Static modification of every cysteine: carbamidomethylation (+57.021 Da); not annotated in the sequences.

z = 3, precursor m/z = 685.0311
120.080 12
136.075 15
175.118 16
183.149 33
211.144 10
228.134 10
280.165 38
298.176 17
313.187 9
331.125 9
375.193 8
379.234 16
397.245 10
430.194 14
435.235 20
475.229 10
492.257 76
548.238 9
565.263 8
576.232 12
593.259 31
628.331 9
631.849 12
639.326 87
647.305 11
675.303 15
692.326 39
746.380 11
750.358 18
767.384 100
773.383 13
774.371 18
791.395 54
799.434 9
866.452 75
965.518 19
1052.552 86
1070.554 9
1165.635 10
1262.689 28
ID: YSENVVVPISVVQFGPYR
Probability: 99%
Other possibilities: none in contention
PTMs: none; Molecular formula: C96H145N23O27; Matched intensity: 93%; Cleavages seen: 12 of 17; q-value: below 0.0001; Protein: Protein-S-isoprenylcysteine O-methyltransferase (KIW84_044580, A0A9D4XKX7); Position in protein: 312-329; Species: Pisum sativum
Peak labels:
120.080 12 F immonium
136.075 15 Y immonium
175.118 16 y_1
183.149 33 internal-PI-CO
211.144 10 internal-PI
228.134 10 internal-VQ
280.165 38 internal-PIS-H2O
298.176 17 internal-PIS
313.187 9 internal-NVV
331.125 9 internal-SEN
375.193 8 n/a
379.234 16 n/a
397.245 10 internal-VPIS
430.194 14 internal-SENV
435.235 20 y_3
475.229 10 y_4-NH3
492.257 76 y_4
548.238 9 n/a
565.263 8 a_5
576.232 12 b_5-NH3
593.259 31 b_5
628.331 9 n/a
631.849 12 y_11(2+)
639.326 87 y_5
647.305 11 n/a
675.303 15 b_6-NH3
692.326 39 b_6
746.380 11 n/a
750.358 18 y_6-NH3
767.384 100 y_6
773.383 13 b_7-H2O
774.371 18 b_7-NH3
791.395 54 b_7
799.434 9 n/a
866.452 75 y_7
965.518 19 y_8
1052.552 86 y_9
1070.554 9 b_10-H2O
1165.635 10 y_10
1262.689 28 y_11

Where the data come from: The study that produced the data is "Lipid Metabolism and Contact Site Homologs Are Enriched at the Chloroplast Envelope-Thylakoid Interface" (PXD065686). Source species: Lathyrus oleraceus. The sample: material: chloroplast membrane fraction; extract: sucrose gradient membrane fraction, in-gel tryptic digest. Enzymatic digestion was performed using trypsin. What were the spectra measured on? Orbitrap Eclipse.